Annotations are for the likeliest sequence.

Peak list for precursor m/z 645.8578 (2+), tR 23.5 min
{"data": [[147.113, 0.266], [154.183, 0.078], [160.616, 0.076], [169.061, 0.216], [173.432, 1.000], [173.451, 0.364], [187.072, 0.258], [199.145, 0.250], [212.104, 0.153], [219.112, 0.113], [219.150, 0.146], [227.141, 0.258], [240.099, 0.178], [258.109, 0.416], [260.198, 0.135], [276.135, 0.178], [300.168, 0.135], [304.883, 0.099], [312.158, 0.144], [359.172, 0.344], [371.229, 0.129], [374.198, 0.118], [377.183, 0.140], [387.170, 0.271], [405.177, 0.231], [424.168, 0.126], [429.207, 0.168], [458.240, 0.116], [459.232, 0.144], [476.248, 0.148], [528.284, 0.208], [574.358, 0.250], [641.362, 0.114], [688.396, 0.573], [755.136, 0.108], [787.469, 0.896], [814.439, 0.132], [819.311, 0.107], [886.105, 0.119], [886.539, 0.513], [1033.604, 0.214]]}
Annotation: [(147.11, "y1"), (260.20, "y2"), (574.36, "y5"), (688.40, "y6"), (787.47, "y7"), (886.54, "y8"), (1033.60, "y9"), (187.07, "b2"), (258.11, "b3"), (405.18, "b4"), (371.23, "y3-H2O"), (169.06, "b2-H2O"), (240.10, "b3-H2O"), (387.17, "b4-H2O"), (377.18, "a4"), (199.15, "internal-VV"), (219.11, "internal-AF"), (276.14, "internal-GAF"), (300.17, "internal-NGK")]
Possible peptides:
#1 EGAFVVNGKEIK	0.99
PTMs: none | Theoretical neutral mass: 1289.6980 Da | Share of listed intensity explained: 56% | Backbone bonds with an ion: 8 of 11 | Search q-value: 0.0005 | Species: Clostridioides difficile | Precursor neutral mass: 1289.701 Da | Stretches of unproven order: E1-G2, G8-E10

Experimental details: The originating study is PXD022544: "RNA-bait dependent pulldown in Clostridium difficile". The sample derives from Clostridioides difficile 630. Recorded for this sample: strain: 630; material: cell lysate; extract: RNA-bait pull-down eluate (streptavidin beads). The peptides come from proteins digested with trypsin. Acquired on Orbitrap Fusion with HCD.